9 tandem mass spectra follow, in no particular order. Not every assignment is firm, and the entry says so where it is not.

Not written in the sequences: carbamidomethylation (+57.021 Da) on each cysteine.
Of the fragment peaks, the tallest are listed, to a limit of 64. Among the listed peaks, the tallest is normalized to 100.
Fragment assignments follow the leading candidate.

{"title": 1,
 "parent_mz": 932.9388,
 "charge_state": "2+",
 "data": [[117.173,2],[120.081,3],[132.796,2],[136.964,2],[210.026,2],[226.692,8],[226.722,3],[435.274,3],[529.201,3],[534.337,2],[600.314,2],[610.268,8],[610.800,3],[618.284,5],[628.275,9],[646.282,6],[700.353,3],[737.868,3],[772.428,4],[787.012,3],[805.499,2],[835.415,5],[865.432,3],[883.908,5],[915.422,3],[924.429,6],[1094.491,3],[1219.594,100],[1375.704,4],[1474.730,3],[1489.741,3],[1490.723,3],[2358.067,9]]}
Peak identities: b5-H2O = 628.275, prec-NH3 2+ = 924.429, y11 = 1219.594, y12 = 1375.704, y13 = 1489.741
Proposed sequence: M(+15.99)LDNRKMGDMPEINGK (tentative) or MLDNRKMGDM(+15.99)PEINGK (doubtful)
The peaks do not settle the modification site.

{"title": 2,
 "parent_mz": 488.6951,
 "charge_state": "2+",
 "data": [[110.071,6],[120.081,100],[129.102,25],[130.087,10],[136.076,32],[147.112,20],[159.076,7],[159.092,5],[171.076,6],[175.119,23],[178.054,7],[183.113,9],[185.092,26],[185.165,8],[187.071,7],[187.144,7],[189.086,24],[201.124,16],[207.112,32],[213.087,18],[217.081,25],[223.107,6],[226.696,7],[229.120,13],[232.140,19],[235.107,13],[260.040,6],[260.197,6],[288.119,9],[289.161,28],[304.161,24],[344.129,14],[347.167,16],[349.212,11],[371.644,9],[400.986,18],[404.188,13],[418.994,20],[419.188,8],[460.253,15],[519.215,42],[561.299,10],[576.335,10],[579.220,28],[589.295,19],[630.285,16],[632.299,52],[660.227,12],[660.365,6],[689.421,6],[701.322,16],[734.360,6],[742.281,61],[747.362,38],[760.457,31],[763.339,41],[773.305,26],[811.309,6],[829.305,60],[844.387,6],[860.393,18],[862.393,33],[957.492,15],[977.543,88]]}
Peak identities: Imm-F = 120.081, Imm-Y = 136.076, y1 = 175.119, a2 = 207.112, b2 = 235.107, y2 = 304.161, y5 2+ = 371.644, y3 = 419.188, y4 = 579.220, y5 = 742.281, y6-H2O = 811.309, y6 = 829.305
Proposed sequence: FSYCDER (confident)
Modifications: only the fixed ones; Monoisotopic mass: 975.3756 Da; Protein match: Hypoxia-inducible factor 1-alpha (HIF1A, Q16665); Residues whose order the peaks leave open: none

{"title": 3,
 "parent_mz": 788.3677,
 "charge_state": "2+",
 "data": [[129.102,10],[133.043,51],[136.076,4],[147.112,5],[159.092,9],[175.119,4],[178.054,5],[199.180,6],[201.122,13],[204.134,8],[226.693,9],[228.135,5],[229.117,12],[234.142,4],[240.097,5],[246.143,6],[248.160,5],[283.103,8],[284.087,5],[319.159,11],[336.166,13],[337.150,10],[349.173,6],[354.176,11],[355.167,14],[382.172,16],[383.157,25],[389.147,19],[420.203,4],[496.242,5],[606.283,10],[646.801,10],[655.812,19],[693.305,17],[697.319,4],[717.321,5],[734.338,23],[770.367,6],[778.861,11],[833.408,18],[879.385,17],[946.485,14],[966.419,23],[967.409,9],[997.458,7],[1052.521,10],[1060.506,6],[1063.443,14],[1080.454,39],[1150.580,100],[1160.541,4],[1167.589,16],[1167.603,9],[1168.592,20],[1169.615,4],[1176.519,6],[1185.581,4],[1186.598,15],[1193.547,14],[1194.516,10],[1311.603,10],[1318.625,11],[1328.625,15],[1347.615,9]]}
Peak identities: Imm-W = 159.092, y1 = 175.119, b2-H2O = 240.097, y3 = 420.203, y4 = 606.283, y5-NH3 = 717.321, y5 = 734.338, y6 = 833.408, y7 = 946.485, y9-H2O = 1185.581, y10 = 1318.625
Proposed sequence: EQDEQLVQWMNR (fairly confident)
Modifications: none; Monoisotopic mass: 1574.7147 Da; Protein match: E3 ubiquitin-protein ligase HERC2 (HERC2, O95714); Residues whose order the peaks leave open: E1-Q2, D3-Q5, M10-N11

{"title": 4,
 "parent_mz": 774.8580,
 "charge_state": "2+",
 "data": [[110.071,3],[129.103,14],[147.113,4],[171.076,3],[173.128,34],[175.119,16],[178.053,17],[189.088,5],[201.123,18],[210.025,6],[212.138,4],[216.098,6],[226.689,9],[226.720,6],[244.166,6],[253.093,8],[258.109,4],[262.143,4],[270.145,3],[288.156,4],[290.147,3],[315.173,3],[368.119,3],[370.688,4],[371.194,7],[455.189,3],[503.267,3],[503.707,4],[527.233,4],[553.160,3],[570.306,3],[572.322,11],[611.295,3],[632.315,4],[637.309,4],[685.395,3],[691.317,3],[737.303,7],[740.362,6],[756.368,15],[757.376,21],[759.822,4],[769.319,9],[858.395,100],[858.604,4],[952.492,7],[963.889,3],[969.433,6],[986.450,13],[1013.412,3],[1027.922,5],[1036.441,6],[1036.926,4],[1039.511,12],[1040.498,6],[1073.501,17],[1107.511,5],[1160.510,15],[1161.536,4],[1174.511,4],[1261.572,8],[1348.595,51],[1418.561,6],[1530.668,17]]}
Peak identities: internal-ST-H2O = 171.076, a2 = 173.128, y1 = 175.119, internal-ST = 189.088, b2 = 201.123, internal-SQ = 216.098, b3-H2O = 270.145, b3 = 288.156, y2 = 290.147, b4-H2O = 371.194, b7 = 691.317, y7 = 858.395, y8-NH3 = 969.433, y8 = 986.450, y9 = 1073.501, b11 = 1160.510, y11 = 1261.572, y12 = 1348.595
Proposed sequence: TVSTSSQPEENVDR (confident)
Modifications: none; Monoisotopic mass: 1547.7063 Da; Protein match: Tyrosine-protein kinase ABL2 (ABL2, P42684); Residues whose order the peaks leave open: T1-V2, T4-S5, P8-N11

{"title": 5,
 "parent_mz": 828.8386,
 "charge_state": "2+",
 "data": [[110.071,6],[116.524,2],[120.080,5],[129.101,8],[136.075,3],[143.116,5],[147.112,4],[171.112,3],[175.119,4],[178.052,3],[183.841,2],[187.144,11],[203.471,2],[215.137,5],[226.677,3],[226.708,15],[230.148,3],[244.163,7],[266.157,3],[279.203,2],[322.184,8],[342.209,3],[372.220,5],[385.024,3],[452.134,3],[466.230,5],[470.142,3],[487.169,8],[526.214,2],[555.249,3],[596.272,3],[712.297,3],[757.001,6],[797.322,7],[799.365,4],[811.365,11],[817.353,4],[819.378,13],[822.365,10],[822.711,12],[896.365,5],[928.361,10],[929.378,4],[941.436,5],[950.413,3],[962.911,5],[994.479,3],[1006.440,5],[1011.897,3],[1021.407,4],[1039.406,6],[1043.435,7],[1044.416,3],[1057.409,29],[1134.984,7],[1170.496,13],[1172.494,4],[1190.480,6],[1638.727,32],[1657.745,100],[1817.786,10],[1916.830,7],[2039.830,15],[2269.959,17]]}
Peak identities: Imm-F = 120.080, y1-H2O = 129.101, y1 = 147.112, y4 = 466.230, b5 = 487.169, y7 = 797.322, y8 = 928.361, b9-H2O = 929.378, y9-H2O = 1039.406, y9 = 1057.409, y10 = 1170.496
Proposed sequence: GEDNAIEMSEDFDGK (fairly confident)
Modifications: none; Monoisotopic mass: 1655.6621 Da; Protein match: Midasin (MDN1, Q9NU22); Residues whose order the peaks leave open: G1-A5, S9-D11, F12-G14

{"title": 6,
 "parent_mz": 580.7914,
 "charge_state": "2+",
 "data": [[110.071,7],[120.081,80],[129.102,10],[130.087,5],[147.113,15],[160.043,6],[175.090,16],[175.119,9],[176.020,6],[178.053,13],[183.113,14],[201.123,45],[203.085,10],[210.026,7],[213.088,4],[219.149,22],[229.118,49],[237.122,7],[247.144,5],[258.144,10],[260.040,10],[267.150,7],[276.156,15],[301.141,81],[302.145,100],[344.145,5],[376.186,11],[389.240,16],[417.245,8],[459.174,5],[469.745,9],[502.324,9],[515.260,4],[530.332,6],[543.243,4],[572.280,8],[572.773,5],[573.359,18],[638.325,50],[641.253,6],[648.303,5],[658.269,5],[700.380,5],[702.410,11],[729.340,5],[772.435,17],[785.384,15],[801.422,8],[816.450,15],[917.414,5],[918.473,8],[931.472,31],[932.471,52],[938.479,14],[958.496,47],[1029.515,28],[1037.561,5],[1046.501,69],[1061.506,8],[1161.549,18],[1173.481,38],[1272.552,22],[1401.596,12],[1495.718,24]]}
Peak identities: Imm-H = 110.071, Imm-F = 120.081, y1-H2O = 129.102, y1-NH3 = 130.087, y1 = 147.113, a2 = 201.123, b2 = 229.118, y2-H2O = 258.144, y2 = 276.156, b3 = 376.186, prec-NH3 2+ = 572.280, y5 = 638.325, y8 = 1061.506
Proposed sequence: VEFFPHQEK (confident)
Modifications: none; Monoisotopic mass: 1159.5662 Da; Protein match: RNA-binding protein 26 (RBM26, Q5T8P6); Residues whose order the peaks leave open: P5-Q7

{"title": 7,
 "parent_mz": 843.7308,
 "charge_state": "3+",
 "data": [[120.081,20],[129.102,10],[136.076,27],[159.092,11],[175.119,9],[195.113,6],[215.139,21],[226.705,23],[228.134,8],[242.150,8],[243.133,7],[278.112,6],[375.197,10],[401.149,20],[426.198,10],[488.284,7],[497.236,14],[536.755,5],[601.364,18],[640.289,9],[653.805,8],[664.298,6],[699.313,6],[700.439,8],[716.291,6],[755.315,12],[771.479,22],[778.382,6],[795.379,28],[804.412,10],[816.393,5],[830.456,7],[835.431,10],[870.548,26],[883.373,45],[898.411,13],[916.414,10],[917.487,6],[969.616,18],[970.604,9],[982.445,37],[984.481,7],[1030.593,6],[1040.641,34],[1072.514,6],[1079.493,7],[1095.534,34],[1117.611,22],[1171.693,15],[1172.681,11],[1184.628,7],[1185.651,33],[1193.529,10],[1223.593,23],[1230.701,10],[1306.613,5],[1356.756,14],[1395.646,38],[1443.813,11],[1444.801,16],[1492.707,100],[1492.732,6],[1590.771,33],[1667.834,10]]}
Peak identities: Imm-F = 120.081, Imm-Y = 136.076, y1 = 175.119, y5 = 640.289, b7 = 716.291, y6 = 755.315, y7 = 883.373, b9-H2O = 898.411, b9 = 916.414, y8 = 982.445, y9 = 1095.534, b11 = 1193.529, y10 = 1223.593, b12 = 1306.613
Proposed sequence: DPMSVADSLYNLQLVQDFCASR (fairly confident)
Modifications: only the fixed ones; Monoisotopic mass: 2528.1676 Da; Protein match: Calmodulin-regulated spectrin-associated protein 3 (CAMSAP3, Q9P1Y5); Residues whose order the peaks leave open: D1-D7, S8-L9, Y10-N11, F18-S21

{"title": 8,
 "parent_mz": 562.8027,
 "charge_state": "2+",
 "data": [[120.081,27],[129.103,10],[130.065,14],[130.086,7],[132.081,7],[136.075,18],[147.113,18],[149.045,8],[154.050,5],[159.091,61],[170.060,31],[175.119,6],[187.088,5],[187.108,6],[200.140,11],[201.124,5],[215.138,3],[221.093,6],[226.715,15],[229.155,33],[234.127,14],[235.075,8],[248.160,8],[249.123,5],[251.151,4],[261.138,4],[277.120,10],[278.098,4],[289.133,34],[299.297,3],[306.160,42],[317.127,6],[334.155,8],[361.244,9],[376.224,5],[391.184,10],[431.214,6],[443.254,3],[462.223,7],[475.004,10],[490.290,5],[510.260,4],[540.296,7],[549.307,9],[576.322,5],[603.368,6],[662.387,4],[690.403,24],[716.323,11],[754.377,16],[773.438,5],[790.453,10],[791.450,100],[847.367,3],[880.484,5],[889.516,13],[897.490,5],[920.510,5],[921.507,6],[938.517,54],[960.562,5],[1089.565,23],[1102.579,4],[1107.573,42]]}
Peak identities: Imm-F = 120.081, y1-H2O = 129.103, y1-NH3 = 130.086, y1 = 147.113, Imm-W = 159.091, internal-SL = 201.124, internal-LT = 215.138, y2 = 248.160, internal-FT = 249.123, a2 = 306.160, b2 = 334.155, y3 = 361.244, internal-TSLE = 431.214, y4 = 490.290, y5 = 603.368, y6 = 690.403, y7-H2O = 773.438, y7 = 791.450, y8-H2O = 920.510, y8 = 938.517
Proposed sequence: WFTSLELTK (confident)
Modifications: none; Monoisotopic mass: 1123.5914 Da; Protein match: Wolframin (WFS1, O76024); Residues whose order the peaks leave open: none

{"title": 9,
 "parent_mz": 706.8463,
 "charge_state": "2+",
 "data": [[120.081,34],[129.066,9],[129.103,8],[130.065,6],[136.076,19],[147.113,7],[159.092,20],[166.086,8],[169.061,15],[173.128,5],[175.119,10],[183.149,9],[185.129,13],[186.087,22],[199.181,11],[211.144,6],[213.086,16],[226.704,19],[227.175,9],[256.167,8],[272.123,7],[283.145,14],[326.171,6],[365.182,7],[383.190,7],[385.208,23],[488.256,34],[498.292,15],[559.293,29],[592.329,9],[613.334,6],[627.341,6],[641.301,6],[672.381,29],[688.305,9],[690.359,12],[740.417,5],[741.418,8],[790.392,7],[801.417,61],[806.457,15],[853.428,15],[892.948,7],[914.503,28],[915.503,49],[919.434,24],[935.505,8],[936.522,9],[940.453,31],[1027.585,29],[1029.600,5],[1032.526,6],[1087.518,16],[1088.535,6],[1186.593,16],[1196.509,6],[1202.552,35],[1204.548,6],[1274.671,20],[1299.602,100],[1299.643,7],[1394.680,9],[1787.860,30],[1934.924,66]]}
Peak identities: Imm-F = 120.081, Imm-Y = 136.076, y1 = 175.119, a2 = 183.149, b2 = 211.144, b3 = 326.171, y10-H2O 2+ = 641.301, y5 = 690.359, y6 = 853.428, y7 = 940.453, y8 = 1087.518, y9 = 1202.552, y10 = 1299.602
Proposed sequence: LPDFSYCILER (confident)
Modifications: only the fixed ones; Monoisotopic mass: 1411.6806 Da; Protein match: General transcription factor 3C polypeptide 1 (GTF3C1, Q12789); Residues whose order the peaks leave open: C7-E10

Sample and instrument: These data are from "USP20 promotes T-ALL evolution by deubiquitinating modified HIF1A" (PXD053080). The biological source of the sample is Homo sapiens. Proteins were subjected to digestion with trypsin. Instrument for these spectra: Orbitrap Exploris 480. Fragments with a clear isotope pattern were recalculated as singly charged ions.